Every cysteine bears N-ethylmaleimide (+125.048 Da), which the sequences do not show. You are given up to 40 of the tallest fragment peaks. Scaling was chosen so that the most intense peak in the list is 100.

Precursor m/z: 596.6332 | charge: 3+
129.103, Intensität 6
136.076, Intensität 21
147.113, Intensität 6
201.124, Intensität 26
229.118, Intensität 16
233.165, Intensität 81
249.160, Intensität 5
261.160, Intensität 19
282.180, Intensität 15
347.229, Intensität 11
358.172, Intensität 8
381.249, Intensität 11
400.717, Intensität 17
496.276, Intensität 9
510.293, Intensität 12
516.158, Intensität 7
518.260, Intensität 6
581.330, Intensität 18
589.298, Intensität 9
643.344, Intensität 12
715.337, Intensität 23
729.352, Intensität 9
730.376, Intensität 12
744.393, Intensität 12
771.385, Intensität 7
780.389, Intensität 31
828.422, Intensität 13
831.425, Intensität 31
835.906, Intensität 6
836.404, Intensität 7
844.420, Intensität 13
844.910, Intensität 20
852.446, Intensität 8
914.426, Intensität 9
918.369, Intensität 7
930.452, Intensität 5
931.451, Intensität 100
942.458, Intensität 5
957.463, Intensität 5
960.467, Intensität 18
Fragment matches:
- 147.11: y1
- 347.23: y3
- 510.29: y4
- 581.33: y5
- 744.39: y6
- 831.43: y7
- 960.47: y8
- 780.39: y13(2+)
- 844.91: y14(2+)
- 229.12: b2
- 715.34: b6
- 358.17: b6(2+)
- 828.42: b7
- 957.46: b8
- 129.10: y1-H2O
- 942.46: y8-H2O
- 771.39: y13-H2O(2+)
- 835.91: y14-H2O(2+)
- 836.40: y14-NH3(2+)
- 201.12: a2
- 136.08: immonium Y
Match: VESRNELESYAYSLK (high, 99%)
Formula: C78H122N20O28 | Theoretical neutral mass: 1786.8737 Da | Bonds covered: 10 of 14 | Stretches of unproven order: S3-E6, S13-L14

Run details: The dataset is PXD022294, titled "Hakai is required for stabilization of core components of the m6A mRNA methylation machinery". Organism(s): Drosophila melanogaster. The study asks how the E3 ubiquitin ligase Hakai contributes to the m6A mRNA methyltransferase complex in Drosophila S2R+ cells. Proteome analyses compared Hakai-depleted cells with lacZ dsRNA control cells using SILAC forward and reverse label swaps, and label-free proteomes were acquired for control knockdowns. Sample details: strain: S2R+; material: cells; silac mix: Hakai knockdown (heavy) vs lacZ control knockdown (light), forward. Cleaved with trypsin. Fragmentation: HCD; instrument: Q Exactive Plus.